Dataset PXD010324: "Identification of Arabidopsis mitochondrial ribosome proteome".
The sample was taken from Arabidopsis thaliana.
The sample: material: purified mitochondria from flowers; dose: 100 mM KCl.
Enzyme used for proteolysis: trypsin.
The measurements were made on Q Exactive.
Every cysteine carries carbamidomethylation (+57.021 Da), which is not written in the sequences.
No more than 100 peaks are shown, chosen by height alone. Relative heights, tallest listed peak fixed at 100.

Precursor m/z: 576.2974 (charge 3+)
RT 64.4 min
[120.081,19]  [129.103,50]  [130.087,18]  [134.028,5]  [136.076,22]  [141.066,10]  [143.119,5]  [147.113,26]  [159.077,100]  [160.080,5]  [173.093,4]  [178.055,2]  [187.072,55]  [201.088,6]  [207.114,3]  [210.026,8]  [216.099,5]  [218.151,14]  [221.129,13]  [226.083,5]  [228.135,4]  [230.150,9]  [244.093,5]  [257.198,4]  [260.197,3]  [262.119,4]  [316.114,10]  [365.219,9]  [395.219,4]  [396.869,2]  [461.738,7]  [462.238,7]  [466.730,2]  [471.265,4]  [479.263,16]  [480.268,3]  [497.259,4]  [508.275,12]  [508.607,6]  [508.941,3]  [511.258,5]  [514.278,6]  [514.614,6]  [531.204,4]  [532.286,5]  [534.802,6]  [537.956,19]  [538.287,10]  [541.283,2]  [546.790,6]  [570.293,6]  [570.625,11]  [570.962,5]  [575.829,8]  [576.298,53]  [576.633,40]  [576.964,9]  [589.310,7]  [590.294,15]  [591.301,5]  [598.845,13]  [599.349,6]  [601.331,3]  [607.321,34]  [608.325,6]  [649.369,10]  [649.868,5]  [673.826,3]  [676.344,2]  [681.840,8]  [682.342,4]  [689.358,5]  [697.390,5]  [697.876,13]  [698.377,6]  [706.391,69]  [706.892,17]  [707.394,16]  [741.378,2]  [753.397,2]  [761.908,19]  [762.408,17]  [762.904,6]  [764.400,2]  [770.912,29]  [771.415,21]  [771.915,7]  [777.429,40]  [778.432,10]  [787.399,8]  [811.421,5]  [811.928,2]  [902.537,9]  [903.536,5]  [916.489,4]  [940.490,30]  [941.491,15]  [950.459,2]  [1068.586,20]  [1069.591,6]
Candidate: DAENTKKYAVQNFAK (prob. 0.99)
Modifications: none
Elemental formula: C76H119N21O25
Calculated mass: 1725.8686 Da
Matched intensity: 86%
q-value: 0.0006
Order not fixed by the main ion series: none
Assigned peaks:
120.081  immonium F
129.103  y1-H2O+
130.087  y1-NH3+
136.076  immonium Y
147.113  y1+
159.077  a2+
160.080  a2+ isotope
173.093  int AE-CO
187.072  b2+
201.088  int AE
216.099  int NT
218.151  y2+
226.083  int EN-H2O
228.135  int VQ
230.150  int TK
244.093  int EN
257.198  int KK
262.119  int NF
316.114  b3+
365.219  y3+
462.238  int YAVQ
466.730  b8-H2O++
471.265  y12+++
479.263  y4+
480.268  y4+ isotope
511.258  b9++
514.278  y13+++
514.614  y13+++ isotope
531.204  b5+
534.802  y9++
537.956  y14+++
538.287  y14+++ isotope
570.293  precursor-H2O+++
570.625  precursor-NH3+++
570.962  precursor-NH3+++ isotope
576.298  precursor+++
576.633  precursor+++ isotope
576.964  precursor+++ 2nd isotope
590.294  y5-NH3+
591.301  y5-NH3+ isotope
598.845  y10++
599.349  y10++ isotope
607.321  y5+
608.325  y5+ isotope
649.369  y11++
649.868  y11++ isotope
681.840  b12++
682.342  b12++ isotope
689.358  y6-NH3+
697.390  y12-H2O++
697.876  y12-NH3++
698.377  y12-NH3++ isotope
706.391  y6+
707.394  y6+ isotope
761.908  y13-H2O++
762.408  y13-H2O++ isotope
762.904  y13-H2O++ 2nd isotope
770.912  y13++
771.415  y13++ isotope
771.915  y13++ 2nd isotope
777.429  y7+
778.432  y7+ isotope
787.399  b7+
940.490  y8+
941.491  y8+ isotope
950.459  b8+
1068.586  y9+
1069.591  y9+ isotope